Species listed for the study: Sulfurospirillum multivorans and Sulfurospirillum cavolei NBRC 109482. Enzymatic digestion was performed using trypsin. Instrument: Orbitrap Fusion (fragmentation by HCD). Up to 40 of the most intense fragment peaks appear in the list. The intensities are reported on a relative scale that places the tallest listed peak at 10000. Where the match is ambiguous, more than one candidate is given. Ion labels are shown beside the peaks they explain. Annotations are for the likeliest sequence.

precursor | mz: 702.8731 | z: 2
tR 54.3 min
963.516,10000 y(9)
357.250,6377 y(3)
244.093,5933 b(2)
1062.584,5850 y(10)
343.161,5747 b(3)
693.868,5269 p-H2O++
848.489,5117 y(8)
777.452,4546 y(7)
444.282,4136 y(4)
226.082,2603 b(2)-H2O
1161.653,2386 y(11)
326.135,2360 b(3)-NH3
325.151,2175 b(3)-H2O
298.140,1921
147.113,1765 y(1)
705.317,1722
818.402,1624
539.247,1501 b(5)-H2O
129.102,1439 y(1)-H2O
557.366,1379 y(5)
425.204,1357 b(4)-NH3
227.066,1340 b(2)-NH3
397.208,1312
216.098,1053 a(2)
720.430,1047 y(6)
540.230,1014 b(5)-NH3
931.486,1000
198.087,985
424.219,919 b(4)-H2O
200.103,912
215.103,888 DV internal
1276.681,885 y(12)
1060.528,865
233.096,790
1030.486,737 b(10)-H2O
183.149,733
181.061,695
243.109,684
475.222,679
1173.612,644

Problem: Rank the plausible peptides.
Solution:
1. QDVVDAGYLSPIK [very strong, 99%]

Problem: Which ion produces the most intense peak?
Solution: That's y(9) at m/z 963.516, in other words the last 9 residues (DAGYLSPIK), charge 1+.

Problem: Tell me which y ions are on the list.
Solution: y1, y3, y4, y5, y6, y7, y8, y9, y10, y11 and y12.